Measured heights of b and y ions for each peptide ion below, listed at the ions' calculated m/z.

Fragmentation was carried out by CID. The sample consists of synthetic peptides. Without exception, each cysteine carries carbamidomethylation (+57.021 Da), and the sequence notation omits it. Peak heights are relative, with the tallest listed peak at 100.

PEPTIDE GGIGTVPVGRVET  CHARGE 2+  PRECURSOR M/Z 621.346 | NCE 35
  379.214 = 1 = y_7(2+)
  386.203 = 1 = b_5
  485.272 = 19 = b_6
  504.278 = 2 = y_4
  507.783 = 2 = y_10(2+)
  561.299 = 29 = y_5
  564.325 = 3 = y_11(2+)
  681.393 = 2 = b_8
  757.420 = 100 = y_7
  856.489 = 7 = y_8
  894.516 = 3 = b_10
  957.536 = 2 = y_9
  993.584 = 5 = b_11
  1014.558 = 2 = y_10

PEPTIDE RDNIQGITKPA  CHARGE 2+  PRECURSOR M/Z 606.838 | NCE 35
  187.108 = 20 = y_2
  272.135 = 5 = b_2
  315.203 = 6 = y_3
  386.178 = 2 = b_3
  399.217 = 2 = b_7(2+)
  416.250 = 6 = y_4
  449.741 = 12 = b_8(2+)
  471.274 = 3 = y_9(2+)
  499.262 = 9 = b_4
  513.788 = 42 = b_9(2+)
  528.788 = 3 = y_10(2+)
  529.334 = 2 = y_5
  562.315 = 20 = b_10(2+)
  586.356 = 5 = y_6
  627.321 = 20 = b_5
  684.342 = 9 = b_6
  714.414 = 2 = y_7
  797.426 = 86 = b_7
  898.474 = 83 = b_8
  941.541 = 3 = y_9
  1026.569 = 100 = b_9

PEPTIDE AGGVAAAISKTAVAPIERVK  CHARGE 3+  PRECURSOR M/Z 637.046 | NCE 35
  285.156 = 5 = b_4
  356.193 = 5 = b_5
  371.235 = 26 = y_6(2+)
  402.282 = 3 = y_3
  406.753 = 10 = y_7(2+)
  427.230 = 7 = b_6
  456.287 = 4 = y_8(2+)
  464.267 = 2 = b_11(2+)
  498.267 = 7 = b_7
  499.785 = 6 = b_12(2+)
  531.325 = 6 = y_4
  542.330 = 11 = y_10(2+)
  549.319 = 5 = b_13(2+)
  584.838 = 3 = b_14(2+)
  606.377 = 5 = y_11(2+)
  611.351 = 8 = b_8
  644.409 = 5 = y_5
  649.893 = 10 = y_12(2+)
  698.383 = 2 = b_9
  706.435 = 13 = y_13(2+)
  741.462 = 100 = y_6
  777.472 = 63 = y_15(2+)
  812.499 = 90 = y_7
  826.478 = 1 = b_10
  832.478 = 1 = b_18(2+)
  862.525 = 4 = y_17(2+)
  882.012 = 7 = b_19(2+)
  891.036 = 10 = y_18(2+)
  911.567 = 8 = y_8
  919.547 = 3 = y_19(2+)
  927.526 = 2 = b_11
  982.604 = 2 = y_9
  998.563 = 8 = b_12
  1083.652 = 2 = y_10
  1097.631 = 6 = b_13
  1168.668 = 7 = b_14

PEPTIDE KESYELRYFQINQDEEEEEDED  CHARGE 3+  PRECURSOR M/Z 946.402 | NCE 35
  375.687 = 1 = b_6(2+)
  378.114 = 3 = y_3
  453.738 = 8 = b_7(2+)
  507.157 = 4 = y_4
  508.240 = 2 = b_4
  535.269 = 7 = b_8(2+)
  608.803 = 25 = b_9(2+)
  636.200 = 5 = y_5
  637.283 = 7 = b_5
  672.833 = 35 = b_10(2+)
  729.375 = 100 = b_11(2+)
  750.367 = 4 = b_6
  765.242 = 7 = y_6
  786.396 = 33 = b_12(2+)
  850.426 = 48 = b_13(2+)
  894.285 = 8 = y_7
  906.468 = 4 = b_7
  907.939 = 13 = b_14(2+)
  972.460 = 34 = b_15(2+)
  1023.327 = 4 = y_8
  1036.982 = 50 = b_16(2+)
  1044.419 = 5 = y_16(2+)
  1101.503 = 69 = b_17(2+)
  1138.354 = 10 = y_9
  1166.024 = 74 = b_18(2+)
  1216.600 = 2 = b_9
  1230.546 = 85 = b_19(2+)
  1247.014 = 8 = y_19(2+)
  1266.413 = 9 = y_10
  1288.059 = 72 = b_20(2+)
  1290.530 = 3 = y_20(2+)
  1344.658 = 3 = b_10
  1352.580 = 13 = b_21(2+)
  1380.456 = 41 = y_11
  1493.540 = 11 = y_12
  1621.598 = 5 = y_13
  1768.667 = 1 = y_14
  1931.730 = 2 = y_15

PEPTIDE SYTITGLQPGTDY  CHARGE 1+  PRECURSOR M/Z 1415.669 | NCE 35
  552.230 = 87 = y_5
  566.282 = 3 = b_5
  623.304 = 5 = b_6
  680.289 = 50 = y_6
  736.388 = 27 = b_7
  793.373 = 4 = y_7
  850.394 = 14 = y_8
  864.446 = 100 = b_8
  951.442 = 35 = y_9
  961.499 = 4 = b_9
  1018.520 = 6 = b_10
  1064.526 = 9 = y_10
  1119.568 = 32 = b_11
  1165.573 = 14 = y_11
  1234.595 = 41 = b_12

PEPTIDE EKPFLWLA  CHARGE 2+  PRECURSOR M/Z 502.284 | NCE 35
  203.139 = 63 = y_2
  355.198 = 2 = b_3
  389.218 = 49 = y_3
  401.218 = 10 = b_6(2+)
  437.763 = 24 = y_7(2+)
  457.760 = 100 = b_7(2+)
  502.302 = 6 = y_4
  615.350 = 27 = b_5
  746.424 = 53 = y_6
  801.429 = 33 = b_6
  914.513 = 14 = b_7

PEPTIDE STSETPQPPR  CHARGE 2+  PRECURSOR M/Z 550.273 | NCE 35
  175.119 = 1 = y_1
  189.087 = 5 = b_2
  272.172 = 2 = y_2
  297.672 = 3 = y_5(2+)
  348.195 = 3 = y_6(2+)
  369.224 = 67 = y_3
  405.162 = 9 = b_4
  456.233 = 24 = y_8(2+)
  497.283 = 4 = y_4
  506.209 = 37 = b_5
  506.757 = 7 = y_9(2+)
  594.336 = 100 = y_5
  695.383 = 38 = y_6
  731.321 = 25 = b_7
  824.426 = 10 = y_7
  911.458 = 25 = y_8

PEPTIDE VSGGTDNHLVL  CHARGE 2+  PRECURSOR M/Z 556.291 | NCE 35
  187.108 = 9 = b_2
  231.170 = 7 = y_2
  301.151 = 1 = b_4
  344.254 = 1 = y_3
  384.667 = 4 = b_8(2+)
  434.730 = 1 = y_8(2+)
  441.209 = 30 = b_9(2+)
  463.241 = 11 = y_9(2+)
  481.313 = 71 = y_4
  490.743 = 100 = b_10(2+)
  506.757 = 13 = y_10(2+)
  517.225 = 4 = b_6
  595.356 = 5 = y_5
  710.383 = 6 = y_6
  768.327 = 4 = b_8
  811.431 = 5 = y_7
  868.452 = 5 = y_8
  881.411 = 36 = b_9
  925.474 = 31 = y_9
  980.480 = 16 = b_10
  1012.506 = 8 = y_10

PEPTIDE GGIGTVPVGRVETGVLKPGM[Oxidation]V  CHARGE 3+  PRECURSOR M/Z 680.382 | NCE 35
  408.736 = 4 = y_8(2+)
  419.196 = 3 = y_4
  485.272 = 8 = b_6
  547.291 = 4 = y_5
  612.341 = 4 = b_13(2+)
  660.375 = 8 = y_6
  690.386 = 1 = b_15(2+)
  729.411 = 1 = y_14(2+)
  738.414 = 5 = b_9
  746.928 = 7 = b_16(2+)
  759.443 = 3 = y_7
  777.937 = 100 = y_15(2+)
  810.975 = 5 = b_17(2+)
  816.465 = 3 = y_8
  827.471 = 8 = y_16(2+)
  877.995 = 5 = y_17(2+)
  906.506 = 9 = y_18(2+)
  917.512 = 3 = y_9
  961.530 = 3 = b_20(2+)
  963.048 = 3 = y_19(2+)

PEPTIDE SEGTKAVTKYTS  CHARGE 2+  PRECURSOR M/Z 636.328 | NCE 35
  207.098 = 5 = y_2
  217.082 = 12 = b_2
  274.103 = 4 = b_3
  370.161 = 5 = y_3
  375.151 = 12 = b_4
  385.208 = 1 = y_7(2+)
  449.256 = 4 = y_8(2+)
  451.751 = 1 = b_9(2+)
  498.256 = 14 = y_4
  499.779 = 5 = y_9(2+)
  503.246 = 12 = b_5
  528.290 = 53 = y_10(2+)
  533.282 = 64 = b_10(2+)
  574.283 = 55 = b_6
  583.806 = 100 = b_11(2+)
  592.812 = 27 = y_11(2+)
  599.304 = 25 = y_5
  673.352 = 42 = b_7
  698.372 = 17 = y_6
  769.409 = 27 = y_7
  774.399 = 30 = b_8
  897.504 = 14 = y_8
  902.494 = 52 = b_9
  998.552 = 3 = y_9
  1055.573 = 10 = y_10
  1065.557 = 17 = b_10

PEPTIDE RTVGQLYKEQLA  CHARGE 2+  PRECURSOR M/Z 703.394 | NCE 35
  258.156 = 5 = b_2
  331.198 = 3 = y_3
  357.224 = 5 = b_3
  376.203 = 1 = y_6(2+)
  409.730 = 1 = b_7(2+)
  414.246 = 5 = b_4
  432.745 = 2 = y_7(2+)
  460.240 = 4 = y_4
  473.777 = 2 = b_8(2+)
  496.774 = 2 = y_8(2+)
  525.285 = 5 = y_9(2+)
  538.298 = 10 = b_9(2+)
  542.305 = 18 = b_5
  574.819 = 2 = y_10(2+)
  588.335 = 17 = y_5
  602.328 = 30 = b_10(2+)
  625.343 = 2 = y_11(2+)
  655.389 = 32 = b_6
  658.870 = 100 = b_11(2+)
  751.398 = 7 = y_6
  818.452 = 60 = b_7
  864.483 = 3 = y_7
  946.547 = 29 = b_8
  1049.563 = 2 = y_9
  1075.589 = 17 = b_9
  1148.631 = 1 = y_10
  1203.648 = 1 = b_10

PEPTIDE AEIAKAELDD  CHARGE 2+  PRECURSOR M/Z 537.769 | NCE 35
  201.087 = 43 = b_2
  249.072 = 21 = y_2
  314.171 = 23 = b_3
  357.195 = 5 = b_7(2+)
  362.156 = 20 = y_3
  381.187 = 1 = y_7(2+)
  385.208 = 19 = b_4
  413.737 = 3 = b_8(2+)
  437.729 = 34 = y_8(2+)
  471.251 = 81 = b_9(2+)
  491.198 = 10 = y_4
  502.251 = 13 = y_9(2+)
  513.303 = 12 = b_5
  562.235 = 14 = y_5
  584.340 = 9 = b_6
  690.330 = 30 = y_6
  713.383 = 57 = b_7
  761.368 = 72 = y_7
  826.467 = 44 = b_8
  874.452 = 100 = y_8
  941.494 = 19 = b_9

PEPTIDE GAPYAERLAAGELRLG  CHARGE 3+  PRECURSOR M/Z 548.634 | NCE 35
  173.116 = 13 = y_3(2+)
  345.224 = 9 = y_3
  358.208 = 13 = y_7(2+)
  373.185 = 4 = b_7(2+)
  389.182 = 4 = b_4
  393.727 = 9 = y_8(2+)
  429.727 = 26 = b_8(2+)
  458.309 = 26 = y_4
  460.219 = 13 = b_5
  465.246 = 100 = b_9(2+)
  500.764 = 70 = b_10(2+)
  528.320 = 17 = y_10(2+)
  529.275 = 17 = b_11(2+)
  587.351 = 17 = y_5
  592.841 = 35 = y_11(2+)
  593.796 = 26 = b_12(2+)
  628.359 = 48 = y_12(2+)
  644.373 = 78 = y_6
  650.338 = 26 = b_13(2+)
  709.891 = 26 = y_13(2+)
  715.410 = 74 = y_7
  728.389 = 43 = b_14(2+)
  745.363 = 4 = b_7
  758.418 = 26 = y_14(2+)
  784.931 = 9 = b_15(2+)
  786.447 = 17 = y_8
  858.447 = 9 = b_8
  929.484 = 9 = b_9

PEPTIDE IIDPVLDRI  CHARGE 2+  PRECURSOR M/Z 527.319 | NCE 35
  227.175 = 26 = b_2
  288.203 = 2 = y_2
  342.202 = 43 = b_3
  356.721 = 9 = y_6(2+)
  403.230 = 6 = y_3
  414.235 = 37 = y_7(2+)
  439.255 = 2 = b_4
  461.771 = 15 = b_8(2+)
  470.777 = 4 = y_8(2+)
  516.314 = 6 = y_4
  538.324 = 2 = b_5
  615.382 = 3 = y_5
  651.408 = 2 = b_6
  712.435 = 67 = y_6
  766.435 = 1 = b_7
  827.462 = 100 = y_7
  922.536 = 3 = b_8
  940.546 = 3 = y_8